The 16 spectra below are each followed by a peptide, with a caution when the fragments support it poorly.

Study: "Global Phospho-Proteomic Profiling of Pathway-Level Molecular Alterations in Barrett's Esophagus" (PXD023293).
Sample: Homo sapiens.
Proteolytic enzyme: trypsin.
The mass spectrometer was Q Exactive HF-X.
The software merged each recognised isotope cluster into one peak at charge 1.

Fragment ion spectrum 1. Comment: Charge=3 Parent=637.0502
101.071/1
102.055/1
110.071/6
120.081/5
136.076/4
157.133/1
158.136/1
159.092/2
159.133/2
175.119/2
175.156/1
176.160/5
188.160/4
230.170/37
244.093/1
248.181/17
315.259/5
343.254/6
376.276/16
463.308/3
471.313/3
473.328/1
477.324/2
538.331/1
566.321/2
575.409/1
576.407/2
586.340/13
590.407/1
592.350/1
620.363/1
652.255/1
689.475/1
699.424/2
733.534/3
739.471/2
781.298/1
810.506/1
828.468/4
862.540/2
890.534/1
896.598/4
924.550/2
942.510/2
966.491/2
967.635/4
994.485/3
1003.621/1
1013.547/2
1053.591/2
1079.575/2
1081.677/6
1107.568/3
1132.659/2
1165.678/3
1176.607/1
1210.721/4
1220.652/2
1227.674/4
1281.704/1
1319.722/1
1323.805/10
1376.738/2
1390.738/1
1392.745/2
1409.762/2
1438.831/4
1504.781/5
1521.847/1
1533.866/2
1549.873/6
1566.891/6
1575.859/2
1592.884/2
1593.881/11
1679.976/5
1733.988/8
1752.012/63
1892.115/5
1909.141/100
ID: (tmt)-LQDIENAYK(tmt)K(tmt) (very strong, 99%)
Assigned peaks: 376.276 (y1); 733.534 (y2); 896.598 (y3); 967.635 (y4); 1081.677 (y5); 1210.721 (y6); 1323.805 (y7); 1438.831 (y8); 1566.891 (y9); 343.254 (b1); 471.313 (b2); 586.340 (b3); 699.424 (b4); 828.468 (b5); 942.510 (b6); 1013.547 (b7); 1176.607 (b8); 1533.866 (b9); 1549.873 (y9-17); 315.259 (a1); 1909.141 (parent); 101.071 (Imm-Q); 102.055 (Imm-E); 136.076 (Imm-Y); 230.170 (whole tag)

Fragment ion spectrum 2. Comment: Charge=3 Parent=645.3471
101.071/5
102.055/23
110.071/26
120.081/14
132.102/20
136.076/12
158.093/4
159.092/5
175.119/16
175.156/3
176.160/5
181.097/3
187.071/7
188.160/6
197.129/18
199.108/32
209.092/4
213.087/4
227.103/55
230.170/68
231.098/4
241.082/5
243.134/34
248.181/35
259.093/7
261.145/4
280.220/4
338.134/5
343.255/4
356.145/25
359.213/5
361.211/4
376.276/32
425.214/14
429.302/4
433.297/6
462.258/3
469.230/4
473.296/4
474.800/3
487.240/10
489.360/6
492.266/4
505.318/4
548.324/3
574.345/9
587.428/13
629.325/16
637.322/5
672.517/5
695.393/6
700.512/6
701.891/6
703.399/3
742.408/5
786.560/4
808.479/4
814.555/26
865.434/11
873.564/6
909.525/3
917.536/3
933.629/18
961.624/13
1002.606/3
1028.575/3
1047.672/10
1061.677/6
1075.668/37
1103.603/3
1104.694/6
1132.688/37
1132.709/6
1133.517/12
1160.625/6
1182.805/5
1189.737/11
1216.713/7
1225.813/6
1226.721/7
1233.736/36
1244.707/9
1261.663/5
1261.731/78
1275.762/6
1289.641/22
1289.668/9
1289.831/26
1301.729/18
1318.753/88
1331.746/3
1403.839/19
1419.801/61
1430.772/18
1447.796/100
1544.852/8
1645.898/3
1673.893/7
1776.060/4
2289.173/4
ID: (tmt)-K(tmt)LNFNGEGEPEEL (very strong, 99%)
Assigned peaks: 132.102 (y1); 261.145 (y2); 487.240 (y4); 587.428 (b1); 700.512 (b2); 814.555 (b3); 961.624 (b4); 1075.668 (b5); 1132.688 (b6); 1261.731 (b7); 1318.753 (b8); 1447.796 (b9); 1544.852 (b10); 1673.893 (b11); 243.134 (y2-18); 469.230 (y4-18); 1244.707 (b7-17); 1301.729 (b8-17); 1430.772 (b9-17); 672.517 (a2); 786.560 (a3); 933.629 (a4); 1047.672 (a5); 1104.694 (a6); 1233.736 (a7); 1419.801 (a9); 1645.898 (a11); 338.134 (int. EPE-18); 356.145 (int. EPE); 102.055 (Imm-E); 120.081 (Imm-F); 230.170 (whole tag)

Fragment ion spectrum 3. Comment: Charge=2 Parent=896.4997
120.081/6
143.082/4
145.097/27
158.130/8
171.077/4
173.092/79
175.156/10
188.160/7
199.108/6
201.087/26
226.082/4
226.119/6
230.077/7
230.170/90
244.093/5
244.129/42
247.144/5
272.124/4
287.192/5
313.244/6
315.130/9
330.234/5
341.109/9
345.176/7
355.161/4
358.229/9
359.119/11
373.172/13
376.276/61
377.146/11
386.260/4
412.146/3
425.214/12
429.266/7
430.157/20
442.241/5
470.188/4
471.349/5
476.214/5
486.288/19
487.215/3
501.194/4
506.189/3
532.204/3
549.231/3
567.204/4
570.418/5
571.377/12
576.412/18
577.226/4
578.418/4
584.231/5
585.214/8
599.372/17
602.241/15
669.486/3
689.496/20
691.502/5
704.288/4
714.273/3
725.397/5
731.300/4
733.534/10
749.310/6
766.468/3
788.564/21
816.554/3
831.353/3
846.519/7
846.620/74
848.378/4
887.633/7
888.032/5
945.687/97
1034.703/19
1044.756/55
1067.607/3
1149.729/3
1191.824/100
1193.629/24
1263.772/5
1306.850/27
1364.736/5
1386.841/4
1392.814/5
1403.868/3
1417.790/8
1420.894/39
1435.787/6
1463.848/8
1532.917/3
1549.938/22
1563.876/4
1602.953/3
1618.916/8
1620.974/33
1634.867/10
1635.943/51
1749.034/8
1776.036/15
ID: (tmt)-GAAGLP(ox)GVAGAP(ox)GLP(ox)GPR (very weak, 35%)
Assigned peaks: 442.241 (y4); 725.397 (y7); 1193.629 (y13); 287.192 (b1); 358.229 (b2); 429.266 (b3); 486.288 (b4); 599.372 (b5); 1067.607 (b11); 425.214 (y4-17); 330.234 (a2); 571.377 (a5); 230.170 (whole tag)

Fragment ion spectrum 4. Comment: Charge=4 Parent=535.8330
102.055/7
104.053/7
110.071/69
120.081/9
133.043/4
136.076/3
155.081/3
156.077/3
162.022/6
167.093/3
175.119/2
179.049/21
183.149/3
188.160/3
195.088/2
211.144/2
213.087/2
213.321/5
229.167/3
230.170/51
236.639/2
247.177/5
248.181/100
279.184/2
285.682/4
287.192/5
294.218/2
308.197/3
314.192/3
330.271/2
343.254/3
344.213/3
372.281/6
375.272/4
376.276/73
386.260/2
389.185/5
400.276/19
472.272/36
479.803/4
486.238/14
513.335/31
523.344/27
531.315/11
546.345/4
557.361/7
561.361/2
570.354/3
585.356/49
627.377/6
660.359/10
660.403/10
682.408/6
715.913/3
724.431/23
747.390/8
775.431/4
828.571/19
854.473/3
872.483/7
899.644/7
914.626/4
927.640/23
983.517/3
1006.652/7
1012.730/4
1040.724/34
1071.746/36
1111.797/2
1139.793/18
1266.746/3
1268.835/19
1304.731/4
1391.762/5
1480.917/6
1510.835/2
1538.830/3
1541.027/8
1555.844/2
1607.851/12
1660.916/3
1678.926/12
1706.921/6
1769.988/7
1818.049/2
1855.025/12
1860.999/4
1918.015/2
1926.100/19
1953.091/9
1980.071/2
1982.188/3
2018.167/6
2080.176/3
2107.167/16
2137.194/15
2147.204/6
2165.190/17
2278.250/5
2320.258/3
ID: (tmt)-K(tmt)IQVLVEPDHFK(tmt) (very strong, 99%)
Assigned peaks: 376.276 (y1); 523.344 (y2); 660.403 (y3); 775.431 (y4); 872.483 (y5); 294.218 (b1(2+)); 828.571 (b3); 927.640 (b4); 1040.724 (b5); 1139.793 (b6); 1268.835 (b7); 1480.917 (b9); 854.473 (y5-18); 983.517 (y6-18); 899.644 (a4); 1012.730 (a5); 1111.797 (a6); 102.055 (Imm-E); 110.071 (Imm-H); 120.081 (Imm-F); 230.170 (whole tag)

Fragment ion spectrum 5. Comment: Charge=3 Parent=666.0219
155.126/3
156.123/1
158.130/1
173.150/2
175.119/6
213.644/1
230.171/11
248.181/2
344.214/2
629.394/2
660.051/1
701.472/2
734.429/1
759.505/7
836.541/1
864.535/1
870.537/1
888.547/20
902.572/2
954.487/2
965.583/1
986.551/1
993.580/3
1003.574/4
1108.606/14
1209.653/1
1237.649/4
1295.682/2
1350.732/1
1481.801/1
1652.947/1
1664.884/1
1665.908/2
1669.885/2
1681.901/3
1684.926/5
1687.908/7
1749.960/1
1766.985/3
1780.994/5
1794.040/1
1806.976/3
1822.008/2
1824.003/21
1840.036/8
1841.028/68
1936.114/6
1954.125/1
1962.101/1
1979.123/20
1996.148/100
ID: (tmt)-K(tmt)SLDNNYSTPNER (weak, 50%)
Assigned peaks: 175.119 (y1); 902.572 (b4); 1481.801 (b9); 230.171 (whole tag)

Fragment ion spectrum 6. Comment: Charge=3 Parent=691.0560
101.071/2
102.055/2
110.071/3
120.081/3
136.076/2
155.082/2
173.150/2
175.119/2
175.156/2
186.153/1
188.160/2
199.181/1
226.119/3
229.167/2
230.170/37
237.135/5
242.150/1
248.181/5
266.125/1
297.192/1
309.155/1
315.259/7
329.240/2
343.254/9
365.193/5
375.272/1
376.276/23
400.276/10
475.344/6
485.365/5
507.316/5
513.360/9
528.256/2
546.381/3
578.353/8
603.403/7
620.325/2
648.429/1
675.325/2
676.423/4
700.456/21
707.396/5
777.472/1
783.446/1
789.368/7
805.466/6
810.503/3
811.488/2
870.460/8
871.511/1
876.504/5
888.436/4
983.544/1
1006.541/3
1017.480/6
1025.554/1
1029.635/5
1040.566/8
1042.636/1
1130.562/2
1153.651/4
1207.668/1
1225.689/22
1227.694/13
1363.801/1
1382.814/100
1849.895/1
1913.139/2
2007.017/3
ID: VHQYFNVELIQPGAVK(tmt) (very strong, 99%)
Assigned peaks: 376.276 (y1); 475.344 (y2); 546.381 (y3); 603.403 (y4); 700.456 (y5); 237.135 (b2); 365.193 (b3); 528.256 (b4); 675.325 (b5); 789.368 (b6); 888.436 (b7); 1017.480 (b8); 1130.562 (b9); 811.488 (y6-17); 226.119 (int. PGA); 101.071 (Imm-Q); 102.055 (Imm-E); 110.071 (Imm-H); 120.081 (Imm-F); 136.076 (Imm-Y); 230.170 (whole tag)

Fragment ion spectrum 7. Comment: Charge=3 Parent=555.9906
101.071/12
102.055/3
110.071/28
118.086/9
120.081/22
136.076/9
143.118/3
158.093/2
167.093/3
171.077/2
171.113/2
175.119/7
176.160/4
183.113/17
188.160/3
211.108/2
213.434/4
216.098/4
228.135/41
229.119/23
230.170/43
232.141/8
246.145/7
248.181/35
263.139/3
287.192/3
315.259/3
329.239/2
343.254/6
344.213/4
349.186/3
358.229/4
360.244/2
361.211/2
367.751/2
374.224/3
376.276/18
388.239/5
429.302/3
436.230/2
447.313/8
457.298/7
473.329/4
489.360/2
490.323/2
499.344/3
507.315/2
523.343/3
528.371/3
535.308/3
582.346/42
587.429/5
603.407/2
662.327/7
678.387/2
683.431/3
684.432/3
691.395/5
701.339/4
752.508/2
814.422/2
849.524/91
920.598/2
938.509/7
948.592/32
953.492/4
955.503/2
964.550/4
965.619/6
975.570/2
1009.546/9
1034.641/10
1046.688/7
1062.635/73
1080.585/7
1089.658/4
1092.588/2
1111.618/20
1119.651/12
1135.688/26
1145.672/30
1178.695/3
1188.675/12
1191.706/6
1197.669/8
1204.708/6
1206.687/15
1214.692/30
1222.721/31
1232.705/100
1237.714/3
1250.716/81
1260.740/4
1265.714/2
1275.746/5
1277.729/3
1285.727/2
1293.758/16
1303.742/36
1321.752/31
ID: (tmt)-K(tmt)FDVNTSAVQV (very strong, 99%)
Assigned peaks: 118.086 (y1); 246.145 (y2); 587.429 (b1); 367.751 (b2(2+)); 849.524 (b3); 948.592 (b4); 1062.635 (b5); 582.346 (b6(2+)); 1250.716 (b7); 1321.752 (b8); 228.135 (y2-18); 229.119 (y2-17); 1145.672 (b6-18); 1232.705 (b7-18); 1303.742 (b8-18); 920.598 (a4); 1034.641 (a5); 1222.721 (a7); 1293.758 (a8); 143.118 (int. AV-28); 171.113 (int. AV); 216.098 (int. NT); 101.071 (Imm-Q); 120.081 (Imm-F); 230.170 (whole tag)

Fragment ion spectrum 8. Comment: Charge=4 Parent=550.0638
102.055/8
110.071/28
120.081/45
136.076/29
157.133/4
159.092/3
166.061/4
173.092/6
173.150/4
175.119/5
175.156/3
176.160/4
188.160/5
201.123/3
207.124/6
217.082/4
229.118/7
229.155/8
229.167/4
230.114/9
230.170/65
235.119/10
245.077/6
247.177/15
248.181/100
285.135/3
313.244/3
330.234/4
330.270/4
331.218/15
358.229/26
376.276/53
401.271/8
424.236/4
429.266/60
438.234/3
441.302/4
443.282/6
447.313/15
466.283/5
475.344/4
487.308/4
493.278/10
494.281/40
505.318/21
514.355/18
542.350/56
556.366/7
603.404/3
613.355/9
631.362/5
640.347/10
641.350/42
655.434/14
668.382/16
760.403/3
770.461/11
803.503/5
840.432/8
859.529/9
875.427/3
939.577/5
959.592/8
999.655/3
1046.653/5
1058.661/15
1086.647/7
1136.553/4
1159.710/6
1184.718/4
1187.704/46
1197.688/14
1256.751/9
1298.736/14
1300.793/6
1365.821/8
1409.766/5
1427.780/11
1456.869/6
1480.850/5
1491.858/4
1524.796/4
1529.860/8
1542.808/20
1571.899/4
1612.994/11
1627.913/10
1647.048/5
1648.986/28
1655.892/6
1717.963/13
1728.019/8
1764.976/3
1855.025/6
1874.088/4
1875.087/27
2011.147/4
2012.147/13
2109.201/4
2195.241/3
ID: (tmt)-QAILDETK(tmt)GDYEK(tmt) (very strong, 99%)
Assigned peaks: 376.276 (y1); 505.318 (y2); 668.382 (y3); 840.432 (y5); 1197.688 (y6); 1298.736 (y7); 1427.780 (y8); 1542.808 (y9); 1655.892 (y10); 358.229 (b1); 429.266 (b2); 542.350 (b3); 655.434 (b4); 770.461 (b5); 1529.860 (b10); 487.308 (y2-18); 1409.766 (y8-18); 1524.796 (y9-18); 330.234 (a1); 401.271 (a2); 514.355 (a3); 631.362 (int. TK(tmt)GD); 102.055 (Imm-E); 136.076 (Imm-Y); 230.170 (whole tag)

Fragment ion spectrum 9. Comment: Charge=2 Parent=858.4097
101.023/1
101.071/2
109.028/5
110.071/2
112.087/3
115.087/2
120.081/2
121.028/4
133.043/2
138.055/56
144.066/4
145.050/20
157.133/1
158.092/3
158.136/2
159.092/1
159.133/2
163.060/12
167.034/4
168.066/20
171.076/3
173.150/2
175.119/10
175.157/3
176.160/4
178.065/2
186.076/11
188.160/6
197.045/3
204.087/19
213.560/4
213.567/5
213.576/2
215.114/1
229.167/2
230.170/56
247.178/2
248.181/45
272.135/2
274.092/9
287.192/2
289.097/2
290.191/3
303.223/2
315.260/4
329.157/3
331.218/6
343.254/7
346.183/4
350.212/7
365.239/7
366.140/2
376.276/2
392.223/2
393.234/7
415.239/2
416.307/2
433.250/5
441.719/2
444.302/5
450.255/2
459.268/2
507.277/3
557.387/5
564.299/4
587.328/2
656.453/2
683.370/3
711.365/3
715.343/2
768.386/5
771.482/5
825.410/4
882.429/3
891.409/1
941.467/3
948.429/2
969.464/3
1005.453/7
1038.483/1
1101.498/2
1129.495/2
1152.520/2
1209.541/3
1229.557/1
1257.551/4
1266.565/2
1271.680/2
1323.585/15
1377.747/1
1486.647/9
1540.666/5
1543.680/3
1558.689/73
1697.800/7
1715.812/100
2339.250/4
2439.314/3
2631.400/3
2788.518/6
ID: (tmt)-YGGGFGGGSC(cam)QLGGGR (strong, 90%)
Assigned peaks: 175.119 (y1); 346.183 (y4); 459.268 (y5); 587.328 (y6); 891.409 (y9); 948.429 (y10); 1005.453 (y11); 1152.520 (y12); 1209.541 (y13); 1266.565 (y14); 1323.585 (y15); 393.234 (b1); 450.255 (b2); 507.277 (b3); 564.299 (b4); 711.365 (b5); 768.386 (b6); 825.410 (b7); 882.429 (b8); 969.464 (b9); 1129.495 (b10); 1257.551 (b11); 158.092 (y1-17); 215.114 (y2-17); 272.135 (y3-17); 329.157 (y4-17); 365.239 (a1); 683.370 (a5); 941.467 (a9); 1101.498 (a10); 1229.557 (a11); 1715.812 (parent); 101.071 (Imm-Q); 112.087 (Imm-R-17); 120.081 (Imm-F); 133.043 (Imm-C(cam)); 230.170 (whole tag)

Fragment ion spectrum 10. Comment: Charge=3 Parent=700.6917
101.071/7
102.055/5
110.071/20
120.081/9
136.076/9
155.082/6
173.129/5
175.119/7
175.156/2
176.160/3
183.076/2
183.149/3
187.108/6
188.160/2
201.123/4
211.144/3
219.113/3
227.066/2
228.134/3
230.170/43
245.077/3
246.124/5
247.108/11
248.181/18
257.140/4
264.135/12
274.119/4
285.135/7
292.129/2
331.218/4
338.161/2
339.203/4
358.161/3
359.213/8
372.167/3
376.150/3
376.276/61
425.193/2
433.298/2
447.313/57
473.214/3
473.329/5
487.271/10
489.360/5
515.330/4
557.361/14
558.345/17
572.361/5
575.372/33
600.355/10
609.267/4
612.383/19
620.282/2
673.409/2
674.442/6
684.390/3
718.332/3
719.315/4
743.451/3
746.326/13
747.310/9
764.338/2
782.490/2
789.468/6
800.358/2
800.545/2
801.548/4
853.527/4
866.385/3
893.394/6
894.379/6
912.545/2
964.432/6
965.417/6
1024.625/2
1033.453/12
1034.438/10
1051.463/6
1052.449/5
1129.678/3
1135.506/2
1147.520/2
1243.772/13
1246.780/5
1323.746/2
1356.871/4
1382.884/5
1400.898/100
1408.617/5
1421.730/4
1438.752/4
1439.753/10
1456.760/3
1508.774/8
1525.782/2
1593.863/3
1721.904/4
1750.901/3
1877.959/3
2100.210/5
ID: QYTSFHFASLEDVQAK(tmt) (strong, 90%)
Assigned peaks: 376.276 (y1); 447.313 (y2); 575.372 (y3); 674.442 (y4); 789.468 (y5); 292.129 (b2); 764.338 (b6); 557.361 (y3-18); 558.345 (y3-17); 1456.760 (y11-17); 274.119 (b2-18); 376.150 (b3-17); 609.267 (b5-18); 746.326 (b6-18); 747.310 (b6-17); 893.394 (b7-18); 894.379 (b7-17); 964.432 (b8-18); 965.417 (b8-17); 1051.463 (b9-18); 1052.449 (b9-17); 1408.617 (b12-18); 101.071 (a1); 264.135 (a2); 358.161 (int. LED); 372.167 (int. SFH); 473.214 (int. TSFH); 102.055 (Imm-E); 110.071 (Imm-H); 120.081 (Imm-F); 136.076 (Imm-Y); 230.170 (whole tag)

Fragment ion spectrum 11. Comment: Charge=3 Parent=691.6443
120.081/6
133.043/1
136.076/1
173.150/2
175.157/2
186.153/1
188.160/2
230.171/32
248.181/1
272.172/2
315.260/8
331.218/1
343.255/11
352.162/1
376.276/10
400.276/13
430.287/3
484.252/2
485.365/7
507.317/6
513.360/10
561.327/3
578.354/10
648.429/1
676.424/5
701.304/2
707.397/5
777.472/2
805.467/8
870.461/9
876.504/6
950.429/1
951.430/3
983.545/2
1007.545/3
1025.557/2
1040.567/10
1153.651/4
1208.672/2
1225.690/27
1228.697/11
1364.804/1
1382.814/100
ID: (tmt)-TVMC(cam)NDFFQGC(cam)PDRP (strong, 90%)
Assigned peaks: 272.172 (y2); 484.252 (y4); 701.304 (y6); 331.218 (b1); 430.287 (b2); 561.327 (b3); 950.429 (b6); 120.081 (Imm-F); 133.043 (Imm-C(cam)); 230.171 (whole tag)

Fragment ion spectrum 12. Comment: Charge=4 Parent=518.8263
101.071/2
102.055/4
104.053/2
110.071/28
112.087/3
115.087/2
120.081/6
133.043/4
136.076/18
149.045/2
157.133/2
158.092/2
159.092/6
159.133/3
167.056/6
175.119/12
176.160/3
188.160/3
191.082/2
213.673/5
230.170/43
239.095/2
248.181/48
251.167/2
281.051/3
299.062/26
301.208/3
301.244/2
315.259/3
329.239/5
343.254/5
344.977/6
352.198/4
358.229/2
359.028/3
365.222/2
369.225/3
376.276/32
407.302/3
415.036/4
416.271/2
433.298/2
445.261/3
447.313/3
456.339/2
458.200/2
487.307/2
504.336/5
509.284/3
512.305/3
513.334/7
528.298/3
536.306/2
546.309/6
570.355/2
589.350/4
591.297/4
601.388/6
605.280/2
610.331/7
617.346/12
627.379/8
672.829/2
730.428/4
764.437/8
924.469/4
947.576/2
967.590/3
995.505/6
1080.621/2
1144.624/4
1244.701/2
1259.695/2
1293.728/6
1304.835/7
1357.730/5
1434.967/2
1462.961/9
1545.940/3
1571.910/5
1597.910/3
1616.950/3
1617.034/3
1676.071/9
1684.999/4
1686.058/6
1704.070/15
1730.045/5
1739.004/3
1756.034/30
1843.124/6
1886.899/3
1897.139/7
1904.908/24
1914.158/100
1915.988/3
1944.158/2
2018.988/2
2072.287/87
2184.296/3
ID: (tmt)-IIK(tmt)YEK(tmt)PGSPPR (strong, 90%)
Assigned peaks: 175.119 (y1); 369.225 (y3); 610.331 (y6); 967.590 (y7); 1259.695 (y9); 1616.950 (y10); 1730.045 (y11); 343.254 (b1); 456.339 (b2); 407.302 (b3(2+)); 1462.961 (b6); 1617.034 (b8); 1704.070 (b9); 158.092 (y1-17); 352.198 (y3-17); 1686.058 (b9-18); 315.259 (a1); 1434.967 (a6); 1676.071 (a9); 2072.287 (parent); 102.055 (Imm-E); 112.087 (Imm-R-17); 136.076 (Imm-Y); 230.170 (whole tag)

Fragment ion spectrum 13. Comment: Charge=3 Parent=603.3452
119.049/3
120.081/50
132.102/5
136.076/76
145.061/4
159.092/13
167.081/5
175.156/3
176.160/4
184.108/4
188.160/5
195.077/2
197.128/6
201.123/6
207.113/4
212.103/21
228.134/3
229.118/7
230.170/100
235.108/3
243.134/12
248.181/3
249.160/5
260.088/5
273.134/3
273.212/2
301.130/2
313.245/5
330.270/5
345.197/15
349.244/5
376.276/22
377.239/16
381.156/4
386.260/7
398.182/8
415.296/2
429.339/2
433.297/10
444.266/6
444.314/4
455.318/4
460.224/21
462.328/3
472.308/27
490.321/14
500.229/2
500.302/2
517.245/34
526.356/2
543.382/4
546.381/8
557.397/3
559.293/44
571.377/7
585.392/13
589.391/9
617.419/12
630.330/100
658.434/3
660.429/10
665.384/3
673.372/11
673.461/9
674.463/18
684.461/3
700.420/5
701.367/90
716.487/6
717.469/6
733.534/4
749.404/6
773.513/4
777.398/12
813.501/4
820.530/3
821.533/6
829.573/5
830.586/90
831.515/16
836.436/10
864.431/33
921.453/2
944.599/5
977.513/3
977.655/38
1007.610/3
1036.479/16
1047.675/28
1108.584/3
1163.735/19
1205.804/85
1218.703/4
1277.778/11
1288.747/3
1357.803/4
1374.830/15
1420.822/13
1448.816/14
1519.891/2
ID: (tmt)-DVDAAYLNK(tmt)VEL (very strong, 99%)
Assigned peaks: 132.102 (y1); 717.469 (y4); 831.515 (y5); 944.599 (y6); 345.197 (b1); 444.266 (b2); 559.293 (b3); 630.330 (b4); 701.367 (b5); 864.431 (b6); 977.513 (b7); 1448.816 (b9); 243.134 (y2-18); 813.501 (y5-18); 673.372 (a5); 836.436 (a6); 1420.822 (a9); 571.377 (int. NK(tmt)V); 585.392 (int. LNK(tmt)); 684.461 (int. LNK(tmt)V); 700.420 (int. NK(tmt)VE); 136.076 (Imm-Y); 230.170 (whole tag)

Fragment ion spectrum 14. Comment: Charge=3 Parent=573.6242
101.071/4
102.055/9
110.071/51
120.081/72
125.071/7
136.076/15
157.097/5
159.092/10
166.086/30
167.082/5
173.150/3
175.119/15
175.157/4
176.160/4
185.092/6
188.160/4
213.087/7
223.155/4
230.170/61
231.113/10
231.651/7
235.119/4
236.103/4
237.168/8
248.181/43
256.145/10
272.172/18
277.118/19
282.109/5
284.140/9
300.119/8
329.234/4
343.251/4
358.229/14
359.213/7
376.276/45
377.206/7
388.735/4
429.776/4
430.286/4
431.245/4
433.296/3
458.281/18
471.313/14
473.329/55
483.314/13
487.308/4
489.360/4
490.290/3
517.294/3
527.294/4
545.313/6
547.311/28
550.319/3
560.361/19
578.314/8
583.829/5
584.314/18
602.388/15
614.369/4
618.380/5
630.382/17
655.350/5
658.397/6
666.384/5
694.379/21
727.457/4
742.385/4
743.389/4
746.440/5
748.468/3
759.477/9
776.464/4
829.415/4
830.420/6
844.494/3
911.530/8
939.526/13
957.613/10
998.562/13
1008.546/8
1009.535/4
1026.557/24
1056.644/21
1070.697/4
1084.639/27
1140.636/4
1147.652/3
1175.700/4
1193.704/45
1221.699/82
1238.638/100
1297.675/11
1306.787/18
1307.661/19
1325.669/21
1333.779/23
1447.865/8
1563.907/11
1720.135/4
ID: (tmt)-RNLYYSPDSVEF (very strong, 99%)
Assigned peaks: 166.086 (y1); 776.464 (b4); 388.735 (b4(2+)); 939.526 (b5); 1026.557 (b6); 1238.638 (b8); 1325.669 (b9); 277.118 (y2-18); 1008.546 (b6-18); 1009.535 (b6-17); 1307.661 (b9-18); 748.468 (a4); 911.530 (a5); 998.562 (a6); 1297.675 (a9); 282.109 (int. SPD-18); 300.119 (int. SPD); 102.055 (Imm-E); 120.081 (Imm-F); 136.076 (Imm-Y); 230.170 (whole tag)

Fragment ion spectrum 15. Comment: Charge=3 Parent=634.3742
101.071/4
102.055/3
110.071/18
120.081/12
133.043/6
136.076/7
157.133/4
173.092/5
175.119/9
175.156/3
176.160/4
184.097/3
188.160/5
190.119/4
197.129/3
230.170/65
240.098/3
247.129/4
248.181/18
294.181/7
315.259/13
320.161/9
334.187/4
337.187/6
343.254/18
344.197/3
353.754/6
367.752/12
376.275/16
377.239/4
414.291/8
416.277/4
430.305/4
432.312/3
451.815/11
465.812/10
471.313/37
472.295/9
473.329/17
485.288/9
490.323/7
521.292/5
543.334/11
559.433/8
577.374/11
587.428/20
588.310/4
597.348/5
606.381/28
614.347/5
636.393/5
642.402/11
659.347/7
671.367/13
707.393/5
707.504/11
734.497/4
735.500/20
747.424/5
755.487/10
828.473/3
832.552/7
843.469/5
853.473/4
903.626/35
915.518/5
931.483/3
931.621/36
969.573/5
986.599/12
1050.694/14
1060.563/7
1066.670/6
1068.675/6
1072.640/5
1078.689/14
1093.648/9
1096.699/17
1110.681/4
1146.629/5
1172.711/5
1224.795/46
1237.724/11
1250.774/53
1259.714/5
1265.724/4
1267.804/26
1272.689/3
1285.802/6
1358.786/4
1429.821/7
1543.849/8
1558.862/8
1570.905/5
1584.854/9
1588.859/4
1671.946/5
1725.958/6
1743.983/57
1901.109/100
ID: (tmt)-LEAVLC(cam)PPRYPK(tmt) (very strong, 99%)
Assigned peaks: 376.275 (y1); 473.329 (y2); 636.393 (y3); 986.599 (y6); 1146.629 (y7); 1259.714 (y8); 1358.786 (y9); 1429.821 (y10); 1558.862 (y11); 343.254 (b1); 472.295 (b2); 543.334 (b3); 642.402 (b4); 755.487 (b5); 915.518 (b6); 1265.724 (b9); 969.573 (y6-17); 485.288 (y6-17(2+)); 315.259 (a1); 1237.724 (a9); 1901.109 (parent); 102.055 (Imm-E); 133.043 (Imm-C(cam)); 136.076 (Imm-Y); 230.170 (whole tag)

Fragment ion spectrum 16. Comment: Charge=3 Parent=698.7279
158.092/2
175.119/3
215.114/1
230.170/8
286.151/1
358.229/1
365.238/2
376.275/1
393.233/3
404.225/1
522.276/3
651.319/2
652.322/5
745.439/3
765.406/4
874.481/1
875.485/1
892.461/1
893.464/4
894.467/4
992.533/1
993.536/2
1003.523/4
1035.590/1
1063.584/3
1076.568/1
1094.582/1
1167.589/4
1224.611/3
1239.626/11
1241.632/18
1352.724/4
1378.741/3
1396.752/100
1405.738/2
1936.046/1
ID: (tmt)-K(tmt)SEMEVQDAELK(tmt) (weak, 60%)
Assigned peaks: 376.275 (y1); 1063.584 (b5); 1405.738 (b8); 1035.590 (a5); 230.170 (whole tag)